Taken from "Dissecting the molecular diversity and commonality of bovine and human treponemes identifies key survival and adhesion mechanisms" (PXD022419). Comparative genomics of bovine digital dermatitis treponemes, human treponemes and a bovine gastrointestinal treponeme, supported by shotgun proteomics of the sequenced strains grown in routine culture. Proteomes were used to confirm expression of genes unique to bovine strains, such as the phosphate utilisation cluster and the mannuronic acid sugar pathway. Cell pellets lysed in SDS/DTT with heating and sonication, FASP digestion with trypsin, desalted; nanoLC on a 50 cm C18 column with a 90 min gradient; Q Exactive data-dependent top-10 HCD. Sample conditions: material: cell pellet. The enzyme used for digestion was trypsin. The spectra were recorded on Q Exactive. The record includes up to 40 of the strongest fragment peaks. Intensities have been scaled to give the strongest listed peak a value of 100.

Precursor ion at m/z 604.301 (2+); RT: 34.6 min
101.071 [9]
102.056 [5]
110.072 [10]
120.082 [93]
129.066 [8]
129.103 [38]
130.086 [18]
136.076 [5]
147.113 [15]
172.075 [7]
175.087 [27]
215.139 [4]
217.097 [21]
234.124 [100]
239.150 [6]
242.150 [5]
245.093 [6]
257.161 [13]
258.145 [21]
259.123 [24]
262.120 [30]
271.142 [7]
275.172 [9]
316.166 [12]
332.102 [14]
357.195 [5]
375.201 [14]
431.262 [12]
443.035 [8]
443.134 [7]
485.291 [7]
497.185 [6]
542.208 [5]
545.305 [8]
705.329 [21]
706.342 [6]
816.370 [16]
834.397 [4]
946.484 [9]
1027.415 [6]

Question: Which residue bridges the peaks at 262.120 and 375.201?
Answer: The difference is 113.081, which corresponds to leucine or isoleucine (L/I), residue mass 113.084.

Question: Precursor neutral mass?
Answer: Neutral mass: 1206.587 Da; formula: (m/z − 1.00728) × 2.

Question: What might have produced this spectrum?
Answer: {"NFLQC[Carbamidomethyl]NGVQK": "99%"}

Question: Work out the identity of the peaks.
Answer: 234.124 [a2], 120.082 [F immonium], 129.103 [y1-18], 262.120 [b2], 705.329 [y6], 258.145 [y2-17], 130.086 [y1-17], 816.370 [y7-17], 147.113 [y1], 375.201 [b3], 332.102 [int C[Carbamidomethyl]NG], 257.161 [y2-18], 431.262 [y4], 101.071 [Q immonium], 275.172 [y2], 946.484 [y8], 545.305 [y5], 271.142 [int NGV], 245.093 [b2-17], 242.150 [int LQ], 357.195 [b3-18]

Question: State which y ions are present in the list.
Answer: y1, y2, y4, y5, y6 and y8.